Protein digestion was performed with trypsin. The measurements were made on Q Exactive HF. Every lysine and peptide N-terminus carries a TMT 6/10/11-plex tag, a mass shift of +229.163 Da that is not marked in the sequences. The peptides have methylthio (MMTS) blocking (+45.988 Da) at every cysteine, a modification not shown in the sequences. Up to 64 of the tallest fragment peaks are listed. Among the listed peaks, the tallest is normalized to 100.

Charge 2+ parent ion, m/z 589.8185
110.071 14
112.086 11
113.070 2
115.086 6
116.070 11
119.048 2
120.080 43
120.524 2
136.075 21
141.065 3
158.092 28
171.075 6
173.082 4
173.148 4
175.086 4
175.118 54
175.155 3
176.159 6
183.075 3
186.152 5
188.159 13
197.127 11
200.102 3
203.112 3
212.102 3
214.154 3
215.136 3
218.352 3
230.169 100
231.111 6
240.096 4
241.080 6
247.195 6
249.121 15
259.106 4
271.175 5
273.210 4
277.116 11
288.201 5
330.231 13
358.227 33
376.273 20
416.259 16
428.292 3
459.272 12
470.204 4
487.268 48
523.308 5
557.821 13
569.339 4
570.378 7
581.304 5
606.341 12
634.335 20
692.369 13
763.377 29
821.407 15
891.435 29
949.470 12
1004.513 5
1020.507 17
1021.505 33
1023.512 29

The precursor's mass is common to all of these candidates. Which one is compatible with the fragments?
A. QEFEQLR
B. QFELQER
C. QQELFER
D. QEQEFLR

A fits best. Count of matched b and y ions: 11 for A, 5 for B, 4 for C and 8 for D.

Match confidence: 0.98
Explained peaks: 112.086 (Imm-R-NH3) | 120.080 (Imm-F) | 158.092 (y1-NH3+) | 175.118 (y1+) | 230.169 (tag ion) | 249.121 (int. EF-CO) | 259.106 (int. EF-H2O) | 271.175 (y2-NH3+) | 277.116 (int. EF) | 288.201 (y2+) | 330.231 (a1+) | 358.227 (b1+) | 416.259 (y3+) | 459.272 (a2+) | 487.268 (b2+) | 581.304 (p-NH3++) | 606.341 (a3+) | 634.335 (b3+) | 692.369 (y5+) | 763.377 (b4+) | 821.407 (y6+) | 891.435 (b5+) | 1004.513 (b6+)